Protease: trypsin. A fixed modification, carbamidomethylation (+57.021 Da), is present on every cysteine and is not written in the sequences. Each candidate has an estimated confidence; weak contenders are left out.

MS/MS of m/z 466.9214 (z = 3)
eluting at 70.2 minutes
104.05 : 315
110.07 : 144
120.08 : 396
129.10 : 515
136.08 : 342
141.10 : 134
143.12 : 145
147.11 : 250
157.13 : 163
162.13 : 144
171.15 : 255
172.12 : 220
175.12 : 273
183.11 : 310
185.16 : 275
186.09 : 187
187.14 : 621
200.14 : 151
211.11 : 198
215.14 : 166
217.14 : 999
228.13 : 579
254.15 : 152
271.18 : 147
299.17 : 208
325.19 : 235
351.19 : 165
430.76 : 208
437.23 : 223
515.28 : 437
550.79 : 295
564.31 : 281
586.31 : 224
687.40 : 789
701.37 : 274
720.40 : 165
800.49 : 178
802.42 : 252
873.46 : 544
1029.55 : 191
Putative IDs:
1. LNAAGVATHFIER	very high, 99%
Mods: none
Formula: C62H99N19O18
Precursor error: +0.6 ppm
Cleavages seen: 8 of 12
Measured neutral mass: 1397.742 Da
Peak identities:
mz,ion
110.07,imm H
120.08,imm F
175.12,y1
186.09,NA internal
200.14,a2
211.11,b2-NH3
228.13,b2
271.18,a3
299.17,b3
351.19,y5^2+
437.23,y7^2+
515.28,y9^2+
550.79,y10^2+
564.31,y4
586.31,y11^2+
701.37,y5
802.42,y6
873.46,y7
1029.55,y9